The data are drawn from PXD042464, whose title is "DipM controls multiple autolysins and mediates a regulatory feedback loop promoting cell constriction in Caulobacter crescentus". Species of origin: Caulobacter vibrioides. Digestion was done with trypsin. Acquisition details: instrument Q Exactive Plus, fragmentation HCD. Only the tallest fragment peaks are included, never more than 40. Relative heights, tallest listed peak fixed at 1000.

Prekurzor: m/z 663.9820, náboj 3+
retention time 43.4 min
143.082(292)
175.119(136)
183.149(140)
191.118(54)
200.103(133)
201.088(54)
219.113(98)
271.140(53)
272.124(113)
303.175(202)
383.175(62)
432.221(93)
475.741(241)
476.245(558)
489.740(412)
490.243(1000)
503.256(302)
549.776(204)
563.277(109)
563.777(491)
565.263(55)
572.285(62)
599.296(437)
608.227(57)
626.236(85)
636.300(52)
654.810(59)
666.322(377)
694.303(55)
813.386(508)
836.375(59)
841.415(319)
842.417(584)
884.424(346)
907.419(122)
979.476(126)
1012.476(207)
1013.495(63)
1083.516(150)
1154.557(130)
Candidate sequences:
1. AAEAQ[Ammonia-loss]GDPIAAQAFYAEGAR (more likely than not, 70%)
Precursor neutral mass: 1988.924 Da
Fragment matches: 143.082 = b(2) | 175.119 = y(1) | 271.140 = internal AAQ | 272.124 = b(3) | 303.175 = y(3) | 432.221 = y(4) | 503.256 = y(5) | 608.227 = b(7)-H2O | 626.236 = b(7) | 666.322 = y(6) | 813.386 = y(7) | 836.375 = b(9) | 884.424 = y(8) | 907.419 = b(10) | 1012.476 = y(9) | 1083.516 = y(10) | 1154.557 = y(11)